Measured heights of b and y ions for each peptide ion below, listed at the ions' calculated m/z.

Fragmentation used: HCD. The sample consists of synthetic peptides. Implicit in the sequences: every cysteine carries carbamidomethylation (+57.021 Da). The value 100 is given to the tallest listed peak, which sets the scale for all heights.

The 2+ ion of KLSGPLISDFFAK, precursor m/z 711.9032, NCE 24
1294.704 <40> (y12) | 1276.694 <24> (b12) | 1205.656 <20> (b11) | 1181.620 <100> (y11) | 1094.588 <27> (y10) | 1058.588 <14> (b10) |
1037.567 <25> (y9) | 940.514 <2> (y8) | 911.520 <40> (b9) | 827.430 <14> (y7) | 796.493 <3> (b8) | 714.346 <41> (y6) |
709.461 <24> (b7) | 647.856 <13> (y12²⁺) | 638.850 <4> (b12²⁺) | 627.314 <5> (y5) | 603.332 <3> (b11²⁺) | 596.377 <5> (b6) |
591.314 <4> (y11²⁺) | 547.798 <2> (y10²⁺) | 529.798 <3> (b10²⁺) | 519.287 <7> (y9²⁺) | 512.287 <52> (y4) | 483.293 <2> (b5) |
456.263 <2> (b9²⁺) | 386.240 <11> (b4) | 365.218 <10> (y3) | 329.218 <14> (b3) | 242.186 <35> (b2) | 218.150 <32> (y2) |
147.113 <24> (y1)

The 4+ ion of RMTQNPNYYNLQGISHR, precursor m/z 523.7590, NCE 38
1250.628 <2> (y10) | 1087.564 <8> (y9) | 1005.457 <2> (b8) | 924.501 <22> (y8) | 842.394 <5> (b7) | 810.458 <16> (y7) |
728.351 <2> (b6) | 697.374 <47> (y6) | 631.298 <79> (b5) | 625.817 <2> (y10²⁺) | 569.315 <100> (y5) | 544.286 <2> (y9²⁺) |
517.255 <51> (b4) | 512.294 <14> (y4) | 503.232 <6> (b8²⁺) | 462.754 <2> (y8²⁺) | 399.210 <47> (y3) | 389.197 <22> (b3) |
364.679 <6> (b6²⁺) | 312.178 <10> (y2) | 288.149 <18> (b2) | 285.161 <2> (y5²⁺) | 200.109 <2> (y3²⁺) | 175.119 <42> (y1)

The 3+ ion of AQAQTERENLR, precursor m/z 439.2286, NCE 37
917.480 <1> (y7) | 816.432 <1> (y6) | 622.821 <10> (y10²⁺) | 571.283 <2> (b10²⁺) | 558.791 <100> (y9²⁺) | 531.289 <12> (y4) |
523.273 <15> (y8²⁺) | 459.244 <20> (y7²⁺) | 408.720 <6> (y6²⁺) | 402.246 <11> (y3) | 344.198 <14> (y5²⁺) | 288.203 <6> (y2) |
271.140 <2> (b3) | 200.103 <34> (b2) | 175.119 <42> (y1)

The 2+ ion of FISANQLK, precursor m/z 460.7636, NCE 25
773.452 <6> (y7) | 660.367 <100> (y6) | 573.336 <5> (y5) | 502.298 <3> (y4) | 388.255 <1> (y3) | 387.229 <1> (y7²⁺) |
348.192 <1> (b3) | 330.687 <1> (y6²⁺) | 261.160 <14> (b2) | 260.197 <1> (y2) | 147.113 <1> (y1)

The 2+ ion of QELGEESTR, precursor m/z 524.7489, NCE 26
920.432 <5> (y8) | 791.389 <62> (y7) | 678.305 <100> (y6) | 621.284 <22> (y5) | 557.257 <1> (b5) | 492.241 <46> (y4) |
396.198 <32> (y7²⁺) | 371.193 <10> (b3) | 363.199 <24> (y3) | 339.656 <2> (y6²⁺) | 276.167 <5> (y2) | 258.108 <25> (b2) |
175.119 <3> (y1)

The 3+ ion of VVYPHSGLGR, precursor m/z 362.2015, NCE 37
723.390 <26> (y7) | 626.337 <38> (y6) | 489.278 <100> (y5) | 402.246 <22> (y4) | 362.198 <9> (y7²⁺) | 345.224 <3> (y3) |
313.672 <43> (y6²⁺) | 232.140 <3> (y2) | 199.144 <4> (b2) | 175.119 <16> (y1)

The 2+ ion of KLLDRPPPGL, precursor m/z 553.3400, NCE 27
977.578 <68> (y9) | 974.578 <2> (b9) | 864.494 <100> (y8) | 820.504 <2> (b7) | 751.410 <29> (y7) | 723.451 <3> (b6) |
636.383 <15> (y6) | 626.398 <25> (b5) | 489.293 <2> (y9²⁺) | 487.793 <6> (b9²⁺) | 480.282 <29> (y5) | 470.297 <8> (b4) |
459.282 <7> (b8²⁺) | 432.751 <1> (y8²⁺) | 410.756 <7> (b7²⁺) | 383.229 <7> (y4) | 362.229 <1> (b6²⁺) | 355.270 <5> (b3) |
286.176 <5> (y3) | 242.186 <13> (b2) | 132.102 <1> (y1)

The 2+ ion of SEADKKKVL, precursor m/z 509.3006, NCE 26
886.499 <5> (b8) | 801.519 <28> (y7) | 787.431 <17> (b7) | 730.482 <10> (y6) | 659.336 <8> (b6) | 615.455 <10> (y5) |
531.241 <3> (b5) | 487.360 <5> (y4) | 465.785 <7> (y8²⁺) | 443.753 <100> (b8²⁺) | 403.146 <9> (b4) | 401.263 <41> (y7²⁺) |
394.219 <15> (b7²⁺) | 359.265 <7> (y3) | 308.231 <1> (y5²⁺) | 288.119 <6> (b3) | 231.170 <14> (y2) | 217.082 <30> (b2) |
132.102 <4> (y1)

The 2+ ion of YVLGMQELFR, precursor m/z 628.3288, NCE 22
1092.587 <3> (y9) | 1081.539 <2> (b9) | 993.519 <100> (y8) | 934.470 <4> (b8) | 880.435 <74> (y7) | 823.413 <13> (y6) |
821.386 <2> (b7) | 692.373 <24> (y5) | 564.314 <13> (y4) | 546.797 <6> (y9²⁺) | 497.263 <96> (y8²⁺) | 435.271 <5> (y3) |
433.245 <5> (b4) | 412.210 <3> (y6²⁺) | 376.223 <18> (b3) | 346.690 <1> (y5²⁺) | 322.187 <12> (y2) | 263.139 <85> (b2) |
175.119 <5> (y1)

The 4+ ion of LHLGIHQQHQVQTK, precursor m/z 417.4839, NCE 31
996.522 <4> (y8) | 927.516 <5> (b8) | 868.464 <3> (y7) | 740.405 <9> (y6) | 708.889 <11> (y12²⁺) | 671.399 <4> (b6) |
652.347 <29> (y11²⁺) | 623.836 <3> (y10²⁺) | 603.346 <18> (y5) | 596.820 <14> (b10²⁺) | 567.294 <34> (y9²⁺) | 534.340 <9> (b5) |
532.791 <12> (b9²⁺) | 518.615 <24> (y13³⁺) | 498.765 <9> (y8²⁺) | 475.287 <30> (y4) | 472.928 <18> (y12³⁺) | 435.234 <11> (y11³⁺) |
421.256 <29> (b4) | 416.227 <14> (y10³⁺) | 398.216 <10> (b10³⁺) | 378.532 <21> (y9³⁺) | 376.219 <14> (y3) | 370.706 <8> (y6²⁺) |
364.234 <10> (b3) | 290.159 <5> (y7³⁺) | 251.150 <100> (b2) | 248.160 <33> (y2) | 147.113 <37> (y1)

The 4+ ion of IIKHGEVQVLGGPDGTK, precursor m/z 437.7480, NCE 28
905.520 <7> (b8) | 777.462 <3> (b7) | 744.389 <8> (y8) | 631.305 <100> (y7) | 574.283 <10> (y6) | 517.262 <16> (y5) |
502.798 <55> (b9²⁺) | 453.264 <52> (b8²⁺) | 420.209 <7> (y4) | 389.235 <4> (b7²⁺) | 316.156 <3> (y7²⁺) | 305.182 <12> (y3) |
302.512 <3> (b8³⁺) | 287.645 <5> (y6²⁺) | 259.134 <15> (y5²⁺) | 227.175 <6> (b2) | 147.113 <7> (y1)

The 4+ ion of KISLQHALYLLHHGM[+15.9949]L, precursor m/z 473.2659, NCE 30
824.935 <4> (y14²⁺) | 723.361 <6> (y6) | 709.419 <3> (b12²⁺) | 660.848 <7> (y11²⁺) | 610.277 <11> (y5) | 592.318 <7> (y10²⁺) |
587.987 <9> (y15³⁺) | 586.987 <22> (b15³⁺) | 584.348 <9> (b10²⁺) | 570.361 <6> (b5) | 556.800 <6> (y9²⁺) | 550.292 <12> (y14³⁺) |
537.975 <41> (b14³⁺) | 527.806 <17> (b9²⁺) | 518.968 <6> (b13³⁺) | 473.282 <100> (b12³⁺) | 446.274 <16> (b8²⁺) | 440.901 <4> (y11³⁺) |
389.732 <14> (b7²⁺) | 362.184 <3> (y6²⁺) | 354.214 <9> (b6²⁺) | 279.137 <2> (y2) | 242.186 <6> (b2) | 132.102 <52> (y1)

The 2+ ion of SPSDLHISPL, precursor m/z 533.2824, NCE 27
978.525 <1> (y9) | 881.473 <14> (y8) | 837.410 <41> (b8) | 794.441 <3> (y7) | 750.378 <19> (b7) | 679.414 <3> (y6) |
637.294 <11> (b6) | 500.235 <2> (b5) | 489.766 <25> (y9²⁺) | 467.735 <11> (b9²⁺) | 441.240 <1> (y8²⁺) | 429.271 <1> (y4) |
419.209 <7> (b8²⁺) | 387.151 <3> (b4) | 375.693 <4> (b7²⁺) | 319.151 <1> (b6²⁺) | 316.187 <18> (y3) | 272.124 <2> (b3) |
229.155 <100> (y2) | 185.092 <16> (b2) | 132.102 <1> (y1)